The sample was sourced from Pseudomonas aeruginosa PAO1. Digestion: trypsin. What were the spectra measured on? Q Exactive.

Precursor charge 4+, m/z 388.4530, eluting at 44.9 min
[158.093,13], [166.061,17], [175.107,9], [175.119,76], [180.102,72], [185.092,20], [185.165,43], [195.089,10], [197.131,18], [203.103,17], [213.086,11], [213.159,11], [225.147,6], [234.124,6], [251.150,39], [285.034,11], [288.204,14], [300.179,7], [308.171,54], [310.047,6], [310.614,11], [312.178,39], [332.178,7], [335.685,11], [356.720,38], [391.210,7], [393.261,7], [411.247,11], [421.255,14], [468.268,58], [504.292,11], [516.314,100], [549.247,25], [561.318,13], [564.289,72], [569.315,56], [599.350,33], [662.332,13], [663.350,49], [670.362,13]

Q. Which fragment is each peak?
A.
- 175.12: y1
- 312.18: y2
- 411.25: y3
- 468.27: y4
- 569.32: y5
- 670.36: y6
- 335.69: y6++
- 251.15: b2
- 308.17: b3
- 421.26: b4
- 158.09: y1-NH3
- 504.29: b5-H2O
- 393.26: a4

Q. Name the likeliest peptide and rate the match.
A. IHGITEETTTGVHR (0.99)

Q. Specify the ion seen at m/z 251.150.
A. That peak, m/z 251.150, is b2: the first 2 residues (IH), charge 1+.